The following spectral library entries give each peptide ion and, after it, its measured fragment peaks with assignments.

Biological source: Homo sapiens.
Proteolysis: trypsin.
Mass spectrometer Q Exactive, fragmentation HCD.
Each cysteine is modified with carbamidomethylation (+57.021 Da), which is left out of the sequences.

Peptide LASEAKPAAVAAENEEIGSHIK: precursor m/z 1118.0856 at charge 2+
• 1635.831|100.00 y16
• 1297.636|17.21 y12
• 472.240|16.74 b5
• 129.102|13.18 y1-H2O
• 288.119|12.46 internal-ASE
• 359.156|12.29 internal-ASEA
• 454.229|10.88 b5-H2O
• 1396.704|10.58 y13
• 600.334|9.97 b6
• 401.200|9.76 b4
• 444.245|9.40 a5
• 200.139|8.97 internal-AK
• 383.192|8.73 b4-H2O
• 882.465|8.61 y17++
• 793.939|8.34
• 1226.599|7.78 y11
• 541.309|7.32 y5
• 988.489|7.24 b20++
• 1467.739|7.12 y14
• 1026.521|6.65 y9
• 938.529|6.59 b10
• 1109.079|6.44 p-H2O++
• 650.313|6.37
• 1489.730|5.57
• 839.459|5.45 b9
• 185.128|5.35 b2
• 1045.032|5.33 b21++
• 1617.814|4.94 y16-H2O
• 1763.935|4.87 y17
• 1586.799|4.80
• 204.098|4.71
• 120.081|4.70
• 654.391|4.65 y6
• 1538.777|4.56 y15
• 181.757|4.51
• 917.987|4.48 y18++
• 1026.023|4.38 y20++
• 124.229|4.15
• 979.484|4.03 b20-H2O++
• 1376.642|4.03
• 1155.562|3.79 y10
• 124.285|3.67
• 397.255|3.59 y3
• 217.082|3.44 internal-SE
• 783.432|3.28 y7
• 768.424|3.17 b8
• 427.218|3.12
• 110.071|3.03 imm. H
• 974.493|2.73
• 272.162|2.72 b3
• 818.422|2.68 y16++
• 365.183|2.63
• 429.214|2.51
• 1031.034|2.49
• 373.209|2.43 a4
• 1100.573|2.42
• 1009.569|2.36 b11
• 270.110|2.35 internal-ASE-H2O
• 416.215|2.33 internal-SEAK
• 181.868|2.27
• 1581.776|2.25 b16
• 177.103|2.15
• 484.290|2.12 y4
• 697.391|2.08 b7
Confidence in the match: 99%

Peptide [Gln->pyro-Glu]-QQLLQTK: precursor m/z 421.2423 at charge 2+
• 240.098|100.00 b2
• 489.302|89.65 y4
• 359.192|80.13 y3-NH3
• 248.160|79.20 y2
• 129.066|66.94
• 129.102|66.41 y1-H2O
• 358.208|61.28 y3-H2O
• 602.386|54.88 y5
• 353.181|49.15 b3
• 212.103|46.88 a2
• 376.219|42.85 y3
• 147.113|40.99 y1
• 325.187|27.59 a3
• 130.086|27.20 y1-NH3
• 230.150|18.42 y2-H2O
• 195.076|18.30
• 171.149|17.15
• 242.150|17.00 internal-QL
• 430.208|15.32
• 199.180|14.67 internal-LL-CO
• 644.397|14.55
• 101.071|14.03 imm. Q
• 403.197|13.75
• 308.160|13.70
• 120.081|13.64
• 136.076|12.14
• 454.265|11.65
• 356.674|11.62
• 195.087|11.41
• 230.113|10.08 internal-QT
• 341.181|9.95
• 223.071|9.77 b2-NH3
• 713.418|9.33 y6-NH3
• 301.187|9.19
• 175.119|9.05
• 102.055|8.98
• 340.197|8.92
• 355.234|8.91 internal-QLL
• 471.292|8.55 y4-H2O
• 343.196|8.52 internal-LQT
• 201.123|8.20
• 110.071|7.32
• 531.313|7.15
• 227.175|7.05 internal-LL
• 167.093|6.69
• 432.245|6.43
• 197.128|6.31
• 258.144|6.18
• 213.124|5.77
• 599.351|5.44
• 262.139|5.38
• 584.375|5.35 y5-H2O
• 199.144|5.12
• 284.196|5.01
• 195.113|4.95
• 657.392|4.78
• 122.071|4.72
• 131.118|4.64
• 328.163|4.52
• 178.061|4.46
• 184.108|4.23
• 225.123|4.21
• 361.208|4.13
• 208.654|4.08
Confidence in the match: 98%

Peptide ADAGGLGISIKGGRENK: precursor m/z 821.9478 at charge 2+
• 728.914|100.00 y15++
• 988.552|92.04 y9
• 1158.657|68.89 y11
• 660.341|61.01 y6
• 757.899|48.95
• 788.436|44.10 y7
• 813.439|39.45 p-NH3++
• 812.941|24.90 p-H2O++
• 901.521|20.04 y8
• 664.877|19.74
• 457.240|18.08 a6
• 579.832|17.80 y11++
• 542.256|16.10 b7
• 693.395|15.81 y14++
• 1101.634|15.19 y10
• 372.151|14.47 b5
• 655.338|11.76 b8
• 524.245|11.57 b7-H2O
• 724.362|11.54 b9-H2O
• 129.102|10.53 y1-H2O
• 720.401|10.53 y15-NH3++
• 636.373|10.43 y12++
• 627.346|10.24 b14++
• 719.912|10.08 y15-H2O++
• 485.235|10.05 b6
• 748.895|9.47 b16++
• 786.426|9.09 y16++
• 1030.562|8.85
• 860.457|8.79
• 1385.786|7.63 y14
• 1271.743|7.50 y12
• 551.322|7.12 y10++
• 440.213|6.98
• 1328.763|6.86 y13
• 441.281|6.69
• 603.321|6.49 y5
• 1141.637|6.40 y11-NH3
• 414.198|6.27
• 187.071|6.14 b2
• 453.207|5.98
• 971.527|5.87 y9-NH3
• 469.276|5.30
• 514.262|5.24 a7
• 493.738|5.11
• 970.537|5.02 y9-H2O
• 804.434|4.96
• 773.427|4.78
• 772.436|4.75
• 553.299|4.62
• 643.314|4.51 y6-NH3
• 884.494|4.42 y8-NH3
• 271.176|4.22
• 532.246|2.96
• 354.140|2.94 b5-H2O
• 771.414|2.90 y7-NH3
• 147.112|2.85 y1
• 301.114|2.84 internal-DAGG
• 637.332|2.83 b8-H2O
• 691.872|2.76 b15++
• 1382.739|2.73 b15
• 629.348|2.67
• 356.192|2.57
• 757.417|2.56
• 186.087|2.52 internal-AGG
Confidence in the match: 99%